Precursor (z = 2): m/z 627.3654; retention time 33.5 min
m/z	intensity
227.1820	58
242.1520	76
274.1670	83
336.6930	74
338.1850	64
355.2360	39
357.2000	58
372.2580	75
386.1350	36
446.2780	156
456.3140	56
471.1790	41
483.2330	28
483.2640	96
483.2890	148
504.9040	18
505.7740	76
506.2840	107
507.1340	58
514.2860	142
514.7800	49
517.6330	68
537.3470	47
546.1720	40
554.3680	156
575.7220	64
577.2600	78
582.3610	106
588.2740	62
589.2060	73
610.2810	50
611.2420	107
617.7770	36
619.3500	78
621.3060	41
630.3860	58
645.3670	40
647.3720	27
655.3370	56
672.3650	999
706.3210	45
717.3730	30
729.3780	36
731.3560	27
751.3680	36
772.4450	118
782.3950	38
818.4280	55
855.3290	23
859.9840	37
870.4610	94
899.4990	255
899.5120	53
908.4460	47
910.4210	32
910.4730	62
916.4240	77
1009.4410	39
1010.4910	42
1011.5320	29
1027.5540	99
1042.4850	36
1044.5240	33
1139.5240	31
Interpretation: LIQQVPEGLTR [confident]
PTMs: none
Formula: C55H96N16O17
Calculated mass: 1252.7139 Da
Matched intensity: 47%
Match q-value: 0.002
Stretches of unproven order: P6-E7, G8-R11
Peak identities: 672.3650: y6, 899.4990: y8, 446.2780: y4, 554.3680: a5, 483.2890: b4, 514.2860: y9^2, 582.3610: b5, 1027.5540: y9, 242.1520: IQ internal, 505.7740: y9-NH3^2, 336.6930: y6^2, 655.3370: y6-NH3, 355.2360: b3

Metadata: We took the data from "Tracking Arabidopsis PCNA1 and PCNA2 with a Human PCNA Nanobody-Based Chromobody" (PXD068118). This one is from Arabidopsis thaliana. Experimental condition: material: flower buds; treatment: pull-down with RFP-Trap; extract: formaldehyde cross-linked RFP-Trap immunoprecipitate. Cleaved with trypsin. Measurements were performed with timsTOF Pro 2 as the instrument.